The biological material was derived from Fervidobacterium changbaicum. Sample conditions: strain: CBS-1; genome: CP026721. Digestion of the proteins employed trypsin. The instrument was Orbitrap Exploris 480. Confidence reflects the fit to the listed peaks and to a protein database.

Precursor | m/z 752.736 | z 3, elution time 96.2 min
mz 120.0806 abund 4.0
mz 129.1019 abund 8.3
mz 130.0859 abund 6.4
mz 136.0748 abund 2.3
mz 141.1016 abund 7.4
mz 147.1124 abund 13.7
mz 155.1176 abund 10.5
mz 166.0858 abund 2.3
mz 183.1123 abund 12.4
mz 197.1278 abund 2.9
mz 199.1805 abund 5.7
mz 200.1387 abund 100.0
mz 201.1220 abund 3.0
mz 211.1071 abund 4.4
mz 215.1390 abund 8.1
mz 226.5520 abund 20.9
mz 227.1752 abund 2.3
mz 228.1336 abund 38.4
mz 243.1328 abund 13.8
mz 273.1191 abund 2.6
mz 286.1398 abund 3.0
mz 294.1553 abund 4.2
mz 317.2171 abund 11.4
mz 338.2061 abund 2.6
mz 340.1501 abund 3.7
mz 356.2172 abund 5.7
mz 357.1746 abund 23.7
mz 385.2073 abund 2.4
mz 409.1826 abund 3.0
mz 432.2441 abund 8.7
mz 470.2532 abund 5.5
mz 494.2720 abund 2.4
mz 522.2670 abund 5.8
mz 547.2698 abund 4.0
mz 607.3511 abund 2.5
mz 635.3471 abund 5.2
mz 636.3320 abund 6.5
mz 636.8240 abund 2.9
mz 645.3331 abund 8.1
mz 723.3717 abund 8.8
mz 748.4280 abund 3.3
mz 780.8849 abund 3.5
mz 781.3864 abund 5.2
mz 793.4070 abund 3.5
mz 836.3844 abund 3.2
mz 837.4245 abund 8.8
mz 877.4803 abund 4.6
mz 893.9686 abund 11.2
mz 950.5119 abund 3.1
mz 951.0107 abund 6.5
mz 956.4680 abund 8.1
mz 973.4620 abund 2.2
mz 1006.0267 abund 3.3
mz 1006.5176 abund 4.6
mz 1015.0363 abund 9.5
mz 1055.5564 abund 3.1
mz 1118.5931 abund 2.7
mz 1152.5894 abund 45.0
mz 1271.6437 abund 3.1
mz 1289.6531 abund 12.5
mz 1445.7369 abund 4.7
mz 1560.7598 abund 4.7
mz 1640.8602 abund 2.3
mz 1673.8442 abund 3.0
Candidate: NIEIILDGVHPVYFVDDGIK
Confidence: firm
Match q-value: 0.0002; Organism: Fervidobacterium changbaicum
Fragment assignments:
imm(F): 120.0806
y1-H2O: 129.1019
y1-NH3: 130.0859
imm(Y): 136.0748
y1: 147.1124
internal-PV: 197.1278
internal-II-CO: 199.1805
a2: 200.1387
b2-NH3: 211.1071
internal-IE-CO: 215.1390
internal-II: 227.1752
b2: 228.1336
internal-IE: 243.1328
internal-LDG: 286.1398
internal-GVH: 294.1553
y3: 317.2171
internal-IEI-H2O: 338.2061
b3-NH3: 340.1501
internal-IEI: 356.2172
b3: 357.1746
internal-LDGV: 385.2073
internal-DGVH: 409.1826
y4: 432.2441
y5: 547.2698
y11^2+: 645.3331
y13^2+: 723.3717
y14^2+: 780.8849
y14^2+ iso1: 781.3864
y7: 793.4070
y15^2+: 837.4245
y16^2+: 893.9686
y17^2+: 950.5119
y17^2+ iso1: 951.0107
y8: 956.4680
y18-H2O^2+: 1006.0267
y18-NH3^2+: 1006.5176
y18^2+: 1015.0363
y10: 1152.5894
y11-H2O: 1271.6437
y11: 1289.6531
y13: 1445.7369
y14: 1560.7598
y15: 1673.8442